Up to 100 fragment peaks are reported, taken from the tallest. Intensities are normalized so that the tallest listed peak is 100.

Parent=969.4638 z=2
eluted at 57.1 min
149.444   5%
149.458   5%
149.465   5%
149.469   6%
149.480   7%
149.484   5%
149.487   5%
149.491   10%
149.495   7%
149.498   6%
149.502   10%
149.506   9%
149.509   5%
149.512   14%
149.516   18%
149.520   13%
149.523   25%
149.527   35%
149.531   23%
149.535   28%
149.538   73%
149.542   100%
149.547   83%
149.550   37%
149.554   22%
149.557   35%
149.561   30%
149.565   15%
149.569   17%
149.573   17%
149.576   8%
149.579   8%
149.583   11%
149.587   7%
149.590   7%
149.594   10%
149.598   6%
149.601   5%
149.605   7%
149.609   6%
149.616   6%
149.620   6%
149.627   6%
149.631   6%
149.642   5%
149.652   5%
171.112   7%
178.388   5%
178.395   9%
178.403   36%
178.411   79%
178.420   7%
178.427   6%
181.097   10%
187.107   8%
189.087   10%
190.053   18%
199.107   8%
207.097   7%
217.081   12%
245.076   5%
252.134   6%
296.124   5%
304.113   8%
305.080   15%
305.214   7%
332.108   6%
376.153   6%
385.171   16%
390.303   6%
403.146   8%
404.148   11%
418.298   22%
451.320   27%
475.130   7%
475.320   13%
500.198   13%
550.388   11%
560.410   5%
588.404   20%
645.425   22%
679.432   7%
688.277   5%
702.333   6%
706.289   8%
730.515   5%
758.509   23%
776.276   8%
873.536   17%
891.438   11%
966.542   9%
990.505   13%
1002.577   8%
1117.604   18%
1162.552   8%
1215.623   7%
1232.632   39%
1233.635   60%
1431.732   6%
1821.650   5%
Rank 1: (+304.21)-LGLGIDEDDPTADDTS, probability 99%
PTMs: a TMTpro tag on the N-terminus; Explained intensity: 16%; Order taken from the database: P10-D14, T15-S16
Marked peaks: 189.087 = y2-18, 207.097 = y2, 304.113 = y3-18, 305.214 = intact tag, 390.303 = a1, 418.298 = b1, 475.320 = b2, 560.410 = a3, 588.404 = b3, 645.425 = b4, 688.277 = y7-18, 706.289 = y7, 730.515 = a5, 758.509 = b5, 873.536 = b6, 1002.577 = b7, 1117.604 = b8, 1232.632 = b9

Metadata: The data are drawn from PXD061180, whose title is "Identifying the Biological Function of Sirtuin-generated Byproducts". Taxonomy: Homo sapiens. Recorded for this sample: strain: HCT116; material: cell lysate; extract: soluble fraction after 48-58 °C heat gradient; multiplexed treatments: water control, O-acetyl-ADP-ribose, ADP-ribose, nicotinamide, NAD, AMP (1 mM each). The proteins were cleaved with trypsin. Peptides were fragmented with HCD and the spectra were recorded on Orbitrap Fusion Lumos.